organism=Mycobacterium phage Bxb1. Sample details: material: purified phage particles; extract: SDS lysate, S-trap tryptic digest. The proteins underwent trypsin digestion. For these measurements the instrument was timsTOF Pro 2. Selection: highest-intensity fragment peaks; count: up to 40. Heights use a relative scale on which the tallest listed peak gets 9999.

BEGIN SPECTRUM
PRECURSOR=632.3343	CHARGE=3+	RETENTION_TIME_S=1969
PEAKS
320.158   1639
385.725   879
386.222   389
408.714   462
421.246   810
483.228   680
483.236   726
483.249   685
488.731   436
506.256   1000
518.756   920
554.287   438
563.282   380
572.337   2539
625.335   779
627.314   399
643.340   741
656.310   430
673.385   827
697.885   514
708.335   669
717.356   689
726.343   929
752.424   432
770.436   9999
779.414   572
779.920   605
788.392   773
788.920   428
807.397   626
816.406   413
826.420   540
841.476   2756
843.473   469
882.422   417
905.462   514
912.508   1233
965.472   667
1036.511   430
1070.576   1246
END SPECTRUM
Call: GYVYTAAVGTAAPTPSQLK (prob. 99%)
Modifications: none; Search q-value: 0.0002; Observed mass: 1893.981 Da; Residues the ladder does not order: G1-V3, T5-A7, P15-K19
Fragment matches: {"y5": 572.337, "y6": 673.385, "y7": 770.436, "y7^2": 385.725, "y8": 841.476, "y8^2": 421.246, "y9": 912.508, "y11": 1070.576, "b3": 320.158, "b4": 483.228, "b7": 726.343, "b9": 882.422, "y7-18": 752.424, "y15-18^2": 697.885, "y16-18^2": 779.414, "b7-18": 708.335, "b8-18": 807.397, "b10-18": 965.472, "b11-18": 1036.511, "y16-18^2 isotope": 779.920}